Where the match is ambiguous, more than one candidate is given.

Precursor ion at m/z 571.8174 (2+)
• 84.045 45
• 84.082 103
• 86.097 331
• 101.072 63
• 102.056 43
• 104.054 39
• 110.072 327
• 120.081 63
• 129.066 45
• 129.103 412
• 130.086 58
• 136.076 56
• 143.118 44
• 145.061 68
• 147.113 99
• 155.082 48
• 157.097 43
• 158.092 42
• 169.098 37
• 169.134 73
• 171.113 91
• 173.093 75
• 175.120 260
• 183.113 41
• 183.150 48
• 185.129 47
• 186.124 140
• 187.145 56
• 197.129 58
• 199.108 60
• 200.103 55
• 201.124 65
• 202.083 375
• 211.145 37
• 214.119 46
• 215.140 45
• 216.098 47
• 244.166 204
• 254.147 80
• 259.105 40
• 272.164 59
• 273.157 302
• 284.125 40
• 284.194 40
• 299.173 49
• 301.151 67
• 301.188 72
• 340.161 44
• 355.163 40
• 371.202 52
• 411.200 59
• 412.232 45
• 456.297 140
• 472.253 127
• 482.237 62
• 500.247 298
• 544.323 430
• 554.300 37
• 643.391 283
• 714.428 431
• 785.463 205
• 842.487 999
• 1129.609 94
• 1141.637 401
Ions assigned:
* 175.120 = y1
* 544.323 = y5
* 643.391 = y6
* 714.428 = y7
* 785.463 = y8
* 842.487 = y9
* 145.061 = b2
* 202.083 = b3
* 301.151 = b4
* 500.247 = b7
* 158.092 = y1-NH3
* 340.161 = b5-H2O
* 411.200 = b6-H2O
* 482.237 = b7-H2O
* 273.157 = a4
* 472.253 = a7
* 129.066 = int GA
* 129.103 = int GV-CO
* 143.118 = int AV-CO
* 157.097 = int GV
* 171.113 = int AV
* 185.129 = int AL
* 200.103 = int QA
* 214.119 = int GGV
* 299.173 = int VGAA
* 84.045 = imm(Q-NH3)
* 86.097 = imm(L/I)
* 101.072 = imm(Q)
Match: SGGVGAAVGQALR (secure)
Chemical formula: C47H83N17O16
Cleavages seen: 8 of 12
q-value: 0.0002
Protein match: 1-deoxy-D-xylulose-5-phosphate synthase (dxs1, A0ABY3YZF5)
Position in protein: 562-574
Order taken from the database: S1-G2, G9-L12

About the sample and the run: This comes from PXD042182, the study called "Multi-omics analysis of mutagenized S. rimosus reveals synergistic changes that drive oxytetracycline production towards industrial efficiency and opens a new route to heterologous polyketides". Sample: Streptomyces rimosus subsp. rimosus. Recorded for this sample: material: cells. Proteolysis was carried out with trypsin. Measured on Q Exactive HF. Fragments with a clear isotope pattern were recalculated as singly charged ions.